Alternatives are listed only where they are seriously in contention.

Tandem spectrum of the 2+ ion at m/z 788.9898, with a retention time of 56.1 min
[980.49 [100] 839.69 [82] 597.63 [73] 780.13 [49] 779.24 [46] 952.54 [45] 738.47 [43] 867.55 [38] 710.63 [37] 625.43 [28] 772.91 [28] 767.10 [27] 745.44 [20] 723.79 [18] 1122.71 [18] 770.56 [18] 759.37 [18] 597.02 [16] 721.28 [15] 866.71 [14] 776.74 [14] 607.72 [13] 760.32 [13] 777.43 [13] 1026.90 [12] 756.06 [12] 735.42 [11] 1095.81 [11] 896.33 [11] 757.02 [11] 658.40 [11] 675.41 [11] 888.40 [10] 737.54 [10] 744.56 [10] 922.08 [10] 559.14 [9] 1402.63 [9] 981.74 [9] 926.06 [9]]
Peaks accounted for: 710.63 is y6, 839.69 is y7, 952.54 is y8, 1122.71 is y10, 625.43 is b7, 738.47 is b8, 867.55 is b9, 980.49 is b10, 597.63 is y5 or y11++, 780.13 is prec-H2O++
Plausible peptides:
1. AAQLAGLIEIPVIIR: very likely
Modifications: none
Formula: C73H129N19O19
Theoretical neutral mass: 1575.9712 Da
Precursor mass error: -3.9 ppm
Intensity explained: 54%
Protein: Chromosome partitioning protein (parB, Q1MA22)
Protein positions: 97-111
Residues the ladder does not order: A1-A5, G6-L7, P11-R15

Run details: The origin of the sample is Rhizobium johnstonii 3841. Sample conditions: strain: 3841; material: bacterial cells (nodule bacteroids mixed with free-living cells); mix: unlabelled pea nodule bacteroids vs 15N-labelled free-living cells (AMS with succinate). Proteins were cut into peptides with trypsin. The mass spectrometer used was LTQ Orbitrap, with CID as the fragmentation method. Fragments were measured at unit resolution, so match them within 0.5 m/z.